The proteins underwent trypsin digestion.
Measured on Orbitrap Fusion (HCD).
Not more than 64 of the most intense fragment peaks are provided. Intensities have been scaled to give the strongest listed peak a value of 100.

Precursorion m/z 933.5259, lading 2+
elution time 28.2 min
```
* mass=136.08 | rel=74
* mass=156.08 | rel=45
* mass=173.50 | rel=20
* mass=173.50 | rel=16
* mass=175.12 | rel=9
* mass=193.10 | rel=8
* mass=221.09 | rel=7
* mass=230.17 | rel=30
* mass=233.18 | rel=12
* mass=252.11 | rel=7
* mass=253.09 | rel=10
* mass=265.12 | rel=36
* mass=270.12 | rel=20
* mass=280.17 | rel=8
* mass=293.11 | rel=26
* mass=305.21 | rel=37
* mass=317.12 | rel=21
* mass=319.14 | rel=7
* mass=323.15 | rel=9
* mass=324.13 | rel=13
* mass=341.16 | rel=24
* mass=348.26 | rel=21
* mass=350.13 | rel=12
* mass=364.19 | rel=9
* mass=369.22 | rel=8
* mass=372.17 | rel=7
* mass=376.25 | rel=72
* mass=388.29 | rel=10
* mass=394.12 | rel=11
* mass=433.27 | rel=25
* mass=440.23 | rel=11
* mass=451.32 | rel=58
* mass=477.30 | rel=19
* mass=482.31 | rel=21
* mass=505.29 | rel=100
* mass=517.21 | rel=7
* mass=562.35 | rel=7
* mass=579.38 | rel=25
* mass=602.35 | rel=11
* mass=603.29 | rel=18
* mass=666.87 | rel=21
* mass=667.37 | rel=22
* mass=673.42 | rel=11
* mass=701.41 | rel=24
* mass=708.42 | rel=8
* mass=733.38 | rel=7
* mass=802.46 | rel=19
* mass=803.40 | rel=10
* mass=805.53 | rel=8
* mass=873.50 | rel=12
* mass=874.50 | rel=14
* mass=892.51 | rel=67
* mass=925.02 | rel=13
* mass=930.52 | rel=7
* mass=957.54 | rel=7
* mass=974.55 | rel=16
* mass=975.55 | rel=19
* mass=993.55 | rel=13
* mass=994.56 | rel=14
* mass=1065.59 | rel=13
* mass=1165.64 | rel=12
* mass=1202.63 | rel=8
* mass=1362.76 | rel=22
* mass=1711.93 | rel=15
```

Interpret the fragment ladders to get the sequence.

At charge 2+, a precursor m/z of 933.5259 gives a neutral mass of 1865.037 Da.

y ions in order from the C-terminus, measured from water plus a proton (19.018):
y1 451.32: +432.30 = K(+304.21)
y2 579.38: +128.06 = Q
y3 708.42: +129.04 = E
y5 892.51: +184.09 = a gap that may be P + S (this step gives no order)
y6 993.55: +101.04 = T
y8 1165.64: +172.09 = a gap that may be A + T (this step gives no order)
From the final y ion to the whole peptide (MH+): 700.40 = residues left unassigned

Stepping through the b ions from the N-terminus, beginning from a proton (1.007):
b1 376.25: +375.24 = A with the terminal +304.21
b2 505.29: +129.04 = E
b3 602.35: +97.06 = P
b4 701.41: +99.06 = V
b5 802.46: +101.05 = T
b6 873.50: +71.04 = A
b7 974.55: +101.05 = T

These singly charged ions give only part of the sequence: [+304.2071]-AEPVTAT(184.09 Da)EQK[+304.2071].

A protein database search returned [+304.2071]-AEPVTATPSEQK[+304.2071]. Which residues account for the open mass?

Gap 184.09 -> PS (184.085)
Peptide mass: 1865.039 Da (calculated).

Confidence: very strong, 99%
Matched peaks: 505.29: b2, 376.25: b1, 892.51: y5, 451.32: y1, 305.21: intact tag, 579.38: y2, 701.41: b4, 348.26: a1, 802.46: b5, 975.55: y6-H2O, 477.30: a2, 974.55: b7, 874.50: y5-H2O, 994.56: y6 iso1, 993.55: y6, 925.02: parent-NH3^2+, 1165.64: y8, 873.50: b6, 673.42: a4, 602.35: b3, 708.42: y3, 562.35: y2-NH3